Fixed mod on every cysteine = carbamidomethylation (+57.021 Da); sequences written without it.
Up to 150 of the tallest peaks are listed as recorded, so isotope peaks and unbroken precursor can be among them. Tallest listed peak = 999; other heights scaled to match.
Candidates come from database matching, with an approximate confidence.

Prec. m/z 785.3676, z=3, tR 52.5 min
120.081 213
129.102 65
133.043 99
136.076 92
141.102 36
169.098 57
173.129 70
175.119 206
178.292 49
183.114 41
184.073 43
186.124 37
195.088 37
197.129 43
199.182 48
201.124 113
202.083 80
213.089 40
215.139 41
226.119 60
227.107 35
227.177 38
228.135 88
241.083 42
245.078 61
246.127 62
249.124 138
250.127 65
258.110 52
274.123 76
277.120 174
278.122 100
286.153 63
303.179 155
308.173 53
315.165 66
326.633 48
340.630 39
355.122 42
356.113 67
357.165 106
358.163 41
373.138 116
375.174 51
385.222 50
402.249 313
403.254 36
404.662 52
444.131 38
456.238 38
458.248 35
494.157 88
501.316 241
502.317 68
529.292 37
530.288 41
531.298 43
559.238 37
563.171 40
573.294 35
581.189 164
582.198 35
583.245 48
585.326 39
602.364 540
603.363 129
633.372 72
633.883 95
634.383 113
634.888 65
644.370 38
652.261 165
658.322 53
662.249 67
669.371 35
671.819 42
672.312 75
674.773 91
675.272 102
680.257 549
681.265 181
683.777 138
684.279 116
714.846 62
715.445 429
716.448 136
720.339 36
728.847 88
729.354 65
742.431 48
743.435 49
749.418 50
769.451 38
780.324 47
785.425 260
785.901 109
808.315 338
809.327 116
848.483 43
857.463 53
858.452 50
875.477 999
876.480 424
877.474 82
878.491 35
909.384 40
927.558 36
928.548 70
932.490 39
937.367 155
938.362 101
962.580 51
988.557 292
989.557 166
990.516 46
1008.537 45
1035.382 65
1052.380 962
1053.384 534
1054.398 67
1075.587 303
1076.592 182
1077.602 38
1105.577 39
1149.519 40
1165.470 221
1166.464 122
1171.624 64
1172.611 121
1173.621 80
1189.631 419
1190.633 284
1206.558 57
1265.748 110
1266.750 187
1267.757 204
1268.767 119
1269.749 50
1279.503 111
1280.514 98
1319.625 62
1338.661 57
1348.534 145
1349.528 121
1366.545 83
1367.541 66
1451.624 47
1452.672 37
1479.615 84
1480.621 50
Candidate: M[Oxidation]GFCS[Dehydrated]VQEDINSLCLTVVQR, 80%
Observed mass: 2353.081 Da
Peaks accounted for: Imm-F = 120.081, Imm-C(cam) = 133.043, internal-S[Dehydrated]V-CO = 141.102, internal-S[Dehydrated]V = 169.098, internal-SL-CO = 173.129, y1 = 175.119, internal-SL-H2O = 183.114, internal-NS-H2O = 184.073, internal-LT-H2O = 197.129, internal-SL = 201.124, internal-NS = 202.083, internal-LT = 215.139, internal-VQ = 228.135, internal-ED = 245.078, internal-LC-CO = 246.127, internal-QE = 258.110, internal-LC = 274.123, y2-NH3 = 286.153, y2 = 303.179, internal-INS = 315.165, internal-EDI = 358.163, internal-QED = 373.138, y3-NH3 = 385.222, y3 = 402.249, y3 M+1 = 403.254, b4-H2O = 494.157, y4 = 501.316, y4 M+1 = 502.317, y9-H2O++ = 529.292, b5-H2O = 563.171, b5 = 581.189, b5 M+1 = 582.198, y5-NH3 = 585.326, y5 = 602.364, y5 M+1 = 603.363, a6 = 652.261, b6-H2O = 662.249, b6 = 680.257, b6 M+1 = 681.265, y6 = 715.445, y6 M+1 = 716.448, a7 = 780.324, b7 = 808.315, y7-H2O = 857.463, y7-NH3 = 858.452, y7 = 875.477, y7 M+1 = 876.480, b8 = 937.367, y8 = 988.557, y8 M+1 = 989.557, b9 = 1052.380, b9 M+1 = 1053.384, y9 = 1075.587, y9 M+1 = 1076.592, y9 M+2 = 1077.602, b10 = 1165.470, b10 M+1 = 1166.464, y10-H2O = 1171.624, y10-NH3 = 1172.611, y10-NH3 M+1 = 1173.621, y10 = 1189.631, y10 M+1 = 1190.633, b11 = 1279.503, b11 M+1 = 1280.514, b12-H2O = 1348.534, b12-H2O M+1 = 1349.528, b12 = 1366.545, b12 M+1 = 1367.541, b13 = 1479.615, b13 M+1 = 1480.621

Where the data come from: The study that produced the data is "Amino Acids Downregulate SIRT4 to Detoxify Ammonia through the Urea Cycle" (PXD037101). The sample is from Mus musculus. The study asks how amino acids regulate ammonia removal and shows that SIRT4 removes lysine carbamylation from ornithine transcarbamylase (OTC K307) to inactivate it. These two runs are carbamyl-lysine-enriched peptide analyses of mouse liver, used to screen for carbamylated proteins. Sample conditions: material: liver; extract: carbamyl-lysine peptide immunoenrichment. Proteolysis was carried out with trypsin. MS/MS on Orbitrap Fusion Lumos, fragmentation by HCD.